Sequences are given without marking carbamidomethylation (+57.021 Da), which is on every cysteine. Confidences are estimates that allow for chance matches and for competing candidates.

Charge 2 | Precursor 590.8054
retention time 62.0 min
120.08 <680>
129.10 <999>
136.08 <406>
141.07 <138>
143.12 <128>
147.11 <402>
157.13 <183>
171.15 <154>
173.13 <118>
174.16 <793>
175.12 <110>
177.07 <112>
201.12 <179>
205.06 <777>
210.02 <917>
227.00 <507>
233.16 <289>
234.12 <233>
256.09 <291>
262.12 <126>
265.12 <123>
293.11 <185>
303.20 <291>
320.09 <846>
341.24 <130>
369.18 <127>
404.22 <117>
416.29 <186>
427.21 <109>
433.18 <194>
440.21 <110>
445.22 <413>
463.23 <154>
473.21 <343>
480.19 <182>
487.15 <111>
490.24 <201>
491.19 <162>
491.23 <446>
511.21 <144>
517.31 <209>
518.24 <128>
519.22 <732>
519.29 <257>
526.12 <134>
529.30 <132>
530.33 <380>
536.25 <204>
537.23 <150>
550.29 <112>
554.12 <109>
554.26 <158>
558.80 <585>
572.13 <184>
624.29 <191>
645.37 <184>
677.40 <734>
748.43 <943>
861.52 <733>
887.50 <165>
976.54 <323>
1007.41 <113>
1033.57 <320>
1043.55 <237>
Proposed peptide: M[Oxidation]GDLAFNLGVK
Match probability: 99%
Other candidates: n/a
Molecular formula: C52H85N13O16S
Theoretical neutral mass: 1179.5958 Da
Precursor mass error: +0.4 ppm
Backbone bonds with an ion: 9 of 10
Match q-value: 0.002
Source protein: Glucan 1,3-beta-glucosidase BGL2 (BGL2, Q5AMT2)
Species: Candida albicans
Precursor neutral mass: 1179.596 Da
Cleavage: one end was not made by the enzyme
Residues the ladder does not order: G9-V10
What each peak is: 147.11 y1; 303.20 y3; 416.29 y4; 530.33 y5; 677.40 y6; 748.43 y7; 861.52 y8; 976.54 y9; 1033.57 y10; 205.06 b2; 320.09 b3; 433.18 b4; 129.10 y1-18; 141.07 b2-64; 256.09 b3-64; 369.18 b4-64; 440.21 b5-64; 177.07 a2; 558.80 p-64^2; 120.08 imm. F

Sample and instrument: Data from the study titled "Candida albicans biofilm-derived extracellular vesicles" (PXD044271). The sample was obtained from Candida albicans. Biofilm EVs (20 µg protein) lysed in SDS with sonication, TCA precipitated, SP3 bead cleanup, DTT/IAA, Trypsin/Lys-C digestion; nanoLC (PepMap C18) coupled to Q Exactive, data-dependent MS/MS, Mascot search against Swiss-Prot Fungi. Sample details: strain: SC5314; material: biofilm-derived extracellular vesicles; medium: RPMI 1640 with HEPES; time: 48 h biofilm growth. Enzyme: trypsin. These spectra were measured on Q Exactive HF.